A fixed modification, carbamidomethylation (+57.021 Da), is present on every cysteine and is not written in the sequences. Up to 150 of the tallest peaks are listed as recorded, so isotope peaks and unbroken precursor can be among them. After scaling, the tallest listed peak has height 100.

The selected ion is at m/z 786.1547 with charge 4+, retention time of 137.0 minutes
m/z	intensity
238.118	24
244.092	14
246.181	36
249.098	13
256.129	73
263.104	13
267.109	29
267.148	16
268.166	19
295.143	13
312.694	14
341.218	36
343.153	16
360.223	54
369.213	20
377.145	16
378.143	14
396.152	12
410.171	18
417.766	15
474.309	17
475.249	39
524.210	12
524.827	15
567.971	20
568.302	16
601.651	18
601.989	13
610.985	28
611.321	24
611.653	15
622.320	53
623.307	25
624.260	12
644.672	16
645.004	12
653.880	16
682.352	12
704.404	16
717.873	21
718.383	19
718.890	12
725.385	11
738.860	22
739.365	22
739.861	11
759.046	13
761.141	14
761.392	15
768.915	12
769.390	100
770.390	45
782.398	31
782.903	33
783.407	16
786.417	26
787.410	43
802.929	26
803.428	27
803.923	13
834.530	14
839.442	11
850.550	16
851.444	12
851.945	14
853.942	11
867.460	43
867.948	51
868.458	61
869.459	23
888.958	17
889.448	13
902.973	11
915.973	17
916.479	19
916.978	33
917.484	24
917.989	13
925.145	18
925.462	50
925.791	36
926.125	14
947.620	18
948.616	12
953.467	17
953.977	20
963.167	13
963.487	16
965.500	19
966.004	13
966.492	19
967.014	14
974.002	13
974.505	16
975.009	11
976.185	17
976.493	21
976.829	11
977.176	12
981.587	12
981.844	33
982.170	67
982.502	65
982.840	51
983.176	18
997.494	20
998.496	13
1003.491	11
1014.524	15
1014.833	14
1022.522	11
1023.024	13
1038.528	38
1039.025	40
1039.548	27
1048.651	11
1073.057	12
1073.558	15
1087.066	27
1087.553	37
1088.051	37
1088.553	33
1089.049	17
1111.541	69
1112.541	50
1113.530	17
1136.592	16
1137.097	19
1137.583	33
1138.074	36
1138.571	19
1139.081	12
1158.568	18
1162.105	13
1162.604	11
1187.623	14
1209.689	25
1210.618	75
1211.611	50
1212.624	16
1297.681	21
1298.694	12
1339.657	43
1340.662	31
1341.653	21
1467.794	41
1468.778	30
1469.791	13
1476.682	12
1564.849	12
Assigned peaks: 246.181: y_2 +VK, 360.223: y_3 +N, 475.249: y_4 +D, 622.320: y_5 +F, 769.390: y_6 +F, 868.458: y_7 +V, 997.494: y_8 +E, 1111.541: y_9 +N, 1210.618: y_10 +V, 1339.657: y_11 +E, 738.860: y_12++ +H, 925.145: y_23+++, 981.844: y_25+++ +GI, 256.129: b_3 +TPG, 369.213: b_4 +I, 1048.651: b_10, 524.827: b_10++, 704.404: b_13++ +MLD, 768.915: b_14++ +E, 601.651: b_16+++ +EH, 644.672: b_17+++ +E, 1073.057: b_19++ +VN, 1137.583: b_20++ +E, 851.444: y_7-NH3, 238.118: b_3-H2O, 341.218: a_4, 268.166: internal PGI, 377.145: internal FDN, 378.143: internal EEH-H2O, 396.152: internal EEH, 410.171: internal FFD, 601.989: b_16+++ M+1, 645.004: b_17+++ M+1, 739.365: y_12++ M+1, 739.861: y_12++ M+2, 770.390: y_6 M+1, 869.459: y_7 M+1, 982.170: y_25+++ M+1, 982.502: y_25+++ M+2, 982.840: y_25+++ M+3, 998.496: y_8 M+1, 1073.558: b_19++ M+1, 1112.541: y_9 M+1, 1211.611: y_10 M+1, 1212.624: y_10 M+2, 1340.662: y_11 M+1
Sequence: TPGITVRPIIMLDEEHEVNEVFFDNVK
Assignment confidence: 99%
Close rivals: none
Modifications: none | Chemical formula: C141H221N35O44S | Precursor mass error: +1.4 ppm | Cleavages seen: 17 of 26 | From protein: Acyl-CoA dehydrogenase (Rmet_0944, Q1LPU6) | Location: 196-222 | Measured neutral mass: 3140.590 Da

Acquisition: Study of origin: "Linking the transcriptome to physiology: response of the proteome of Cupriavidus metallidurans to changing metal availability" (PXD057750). The sample originates from Cupriavidus metallidurans CH34. Sample conditions: medium: Tris-buffered mineral salt medium with sodium gluconate. Proteolysis: trypsin. The mass spectrometer used was Orbitrap Exploris 480, with HCD as the fragmentation method.